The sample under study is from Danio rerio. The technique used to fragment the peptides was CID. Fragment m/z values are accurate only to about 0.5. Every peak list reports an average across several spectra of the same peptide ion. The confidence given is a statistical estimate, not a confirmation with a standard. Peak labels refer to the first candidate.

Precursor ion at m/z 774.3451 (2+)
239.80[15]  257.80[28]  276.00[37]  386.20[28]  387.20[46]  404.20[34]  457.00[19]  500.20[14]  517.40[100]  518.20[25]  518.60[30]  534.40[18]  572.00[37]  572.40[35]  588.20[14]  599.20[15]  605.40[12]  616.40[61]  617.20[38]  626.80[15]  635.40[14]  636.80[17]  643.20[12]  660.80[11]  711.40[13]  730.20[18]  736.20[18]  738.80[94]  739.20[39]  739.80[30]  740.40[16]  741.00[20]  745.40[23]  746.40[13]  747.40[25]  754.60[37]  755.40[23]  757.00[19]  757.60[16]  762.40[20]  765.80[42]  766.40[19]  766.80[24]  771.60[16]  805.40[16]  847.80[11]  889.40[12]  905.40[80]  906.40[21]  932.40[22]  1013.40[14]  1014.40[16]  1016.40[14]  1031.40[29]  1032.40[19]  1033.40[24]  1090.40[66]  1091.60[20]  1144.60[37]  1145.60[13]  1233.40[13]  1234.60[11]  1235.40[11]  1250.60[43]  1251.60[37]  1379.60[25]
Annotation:
| m/z | ion |
|---|---|
| 276.00 | y(2)+ +EK |
| 404.20 | y(3)+ +Q |
| 616.40 | y(5)+ +VL |
| 745.40 | y(6)+ +E |
| 905.40 | y(7)+ +C[Carbamidomethyl] |
| 1033.40 | y(8)+ +Q |
| 1090.40 | y(9)+ +G |
| 1250.60 | y(10)+ +C[Carbamidomethyl] |
| 1379.60 | y(11)+ +E |
| 738.80 | y(12)++ +P |
| 643.20 | b(6)+ |
| 932.40 | b(8)+ +C[Carbamidomethyl]E |
| 1031.40 | b(9)+ +V |
| 1144.60 | b(10)+ +L |
| 386.20 | y(3)-H2O+ |
| 387.20 | y(3)-NH3+ |
| 1013.40 | b(9)-H2O+ |
| 1014.40 | b(9)-NH3+ |
| 517.40 | y(4)+ or y(8)++ |
| 765.80 | prec-H2O++ |
| 746.40 | y(6)+ M+1 |
| 906.40 | y(7)+ M+1 |
| 1032.40 | b(9)+ M+1 |
| 1091.60 | y(9)+ M+1 |
| 1145.60 | b(10)+ M+1 |
| 1251.60 | y(10)+ M+1 |
Best candidate: APEC[Carbamidomethyl]GQC[Carbamidomethyl]EVLQEK (prob. 99%)
Modified residues: carbamidomethylation on C4 and carbamidomethylation on C7
Explained intensity: 54%
Cleavages seen: 11 of 12